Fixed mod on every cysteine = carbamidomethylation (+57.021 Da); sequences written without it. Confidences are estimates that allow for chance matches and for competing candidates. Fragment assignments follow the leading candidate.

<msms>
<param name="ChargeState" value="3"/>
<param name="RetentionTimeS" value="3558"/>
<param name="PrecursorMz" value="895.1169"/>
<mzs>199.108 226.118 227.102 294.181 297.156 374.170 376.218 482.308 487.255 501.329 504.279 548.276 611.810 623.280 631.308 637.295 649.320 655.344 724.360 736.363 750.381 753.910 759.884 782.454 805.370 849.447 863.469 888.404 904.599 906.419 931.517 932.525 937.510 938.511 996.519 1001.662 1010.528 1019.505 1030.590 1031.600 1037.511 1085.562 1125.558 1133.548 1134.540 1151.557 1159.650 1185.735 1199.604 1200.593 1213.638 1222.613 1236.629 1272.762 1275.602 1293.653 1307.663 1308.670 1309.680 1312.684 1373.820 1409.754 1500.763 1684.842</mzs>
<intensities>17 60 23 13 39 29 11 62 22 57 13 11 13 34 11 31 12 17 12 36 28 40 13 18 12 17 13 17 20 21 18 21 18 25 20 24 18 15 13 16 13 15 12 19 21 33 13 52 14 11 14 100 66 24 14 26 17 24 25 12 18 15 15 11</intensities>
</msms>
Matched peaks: -
Candidates, best first: unidentified
Neutral mass: 2682.329 Da

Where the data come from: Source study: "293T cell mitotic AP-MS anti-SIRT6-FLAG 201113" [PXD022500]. The analysed material came from Homo sapiens. Sample details: strain: HEK293T; material: cells; treatment: paclitaxel (mitotic arrest); time: mitosis; medium: DMEM with 10% fetal bovine serum; extract: anti-FLAG immunoprecipitation, in-gel digest. Cleavage enzyme: trypsin. Tandem mass spectra were obtained on Q Exactive HF by means of HCD fragmentation.